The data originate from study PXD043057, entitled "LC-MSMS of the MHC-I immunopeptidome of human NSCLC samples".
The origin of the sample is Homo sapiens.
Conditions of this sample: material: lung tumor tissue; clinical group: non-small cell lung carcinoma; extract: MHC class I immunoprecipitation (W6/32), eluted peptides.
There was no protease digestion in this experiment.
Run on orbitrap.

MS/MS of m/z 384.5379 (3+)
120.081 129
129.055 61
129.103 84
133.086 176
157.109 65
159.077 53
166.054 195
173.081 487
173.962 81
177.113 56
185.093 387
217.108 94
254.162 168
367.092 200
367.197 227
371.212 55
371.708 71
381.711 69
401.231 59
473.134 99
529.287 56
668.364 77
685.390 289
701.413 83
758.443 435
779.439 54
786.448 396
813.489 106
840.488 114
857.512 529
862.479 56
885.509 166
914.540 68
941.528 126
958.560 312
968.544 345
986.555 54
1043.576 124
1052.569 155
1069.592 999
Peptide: RPFQRTVTM[Oxidation] [0.99]
Modifications: oxidation on M9; Chemical formula: C49H82N16O14S; Theoretical neutral mass: 1150.5917 Da; Mass error: +0.1 ppm; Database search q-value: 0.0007; Protein's organism: Homo sapiens; Measured neutral mass: 1150.592 Da
Explained peaks:
120.081 → imm(F)
166.054 → y1
254.162 → b2
401.231 → b3
529.287 → b4
668.364 → b5-NH3
685.390 → b5
857.512 → a7
885.509 → b7
958.560 → a8
968.544 → b8-H2O
986.555 → b8